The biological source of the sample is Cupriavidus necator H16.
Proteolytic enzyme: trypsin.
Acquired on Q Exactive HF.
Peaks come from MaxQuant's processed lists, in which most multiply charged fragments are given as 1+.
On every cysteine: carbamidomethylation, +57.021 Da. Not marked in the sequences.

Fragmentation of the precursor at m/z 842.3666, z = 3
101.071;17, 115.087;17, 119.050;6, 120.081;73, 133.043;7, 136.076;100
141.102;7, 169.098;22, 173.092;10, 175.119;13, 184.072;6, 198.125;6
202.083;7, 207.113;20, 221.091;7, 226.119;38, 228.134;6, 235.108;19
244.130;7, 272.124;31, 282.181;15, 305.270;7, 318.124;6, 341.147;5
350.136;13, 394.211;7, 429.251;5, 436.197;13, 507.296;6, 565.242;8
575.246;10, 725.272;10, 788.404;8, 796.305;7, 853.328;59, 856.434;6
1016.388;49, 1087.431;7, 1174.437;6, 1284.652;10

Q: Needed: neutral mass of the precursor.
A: Subtract 1.00728 from the m/z and multiply the result by 3: 2524.078 Da.

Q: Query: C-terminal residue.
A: Arginine, R.

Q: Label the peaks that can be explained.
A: 175.12 is y1+ +R, 436.20 is y3+ +TC, 565.24 is y4+ +E, 725.27 is y5+ +C, 796.31 is y6+ +A, 853.33 is y7+ +G, 1016.39 is y8+ +Y, 1087.43 is y9+ +A, 235.11 is b2+ +YA, 350.14 is b3+ +D, 575.25 is b5+ +PQ, 318.12 is y2-NH3+, 207.11 is a2+, 141.10 is int. PA-CO, 169.10 is int. PA, 184.07 is int. NS-H2O, 198.13 is int. PQ-CO, 202.08 is int. NS, 221.09 is int. YG, 226.12 is int. PQ, 282.18 is int. PAL, 341.15 is int. DPQ, 394.21 is int. PQPA, 429.25 is int. PALF, 507.30 is int. PQPAL, 101.07 is imm(Q), 120.08 is imm(F), 133.04 is imm(C(cam)), 136.08 is imm(Y)

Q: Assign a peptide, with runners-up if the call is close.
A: YADPQPALFSFNSAYGACETCR (99%)

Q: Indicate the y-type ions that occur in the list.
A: y1, y3, y4, y5, y6, y7, y8 and y9.

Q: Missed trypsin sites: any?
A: No site was missed.

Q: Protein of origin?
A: UvrABC system protein A (uvrA2, Q0K0W6), residues 263 to 284.

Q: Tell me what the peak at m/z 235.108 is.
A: You are looking at b2+ at m/z 235.108, which corresponds to the first 2 residues (YA), charge 1+.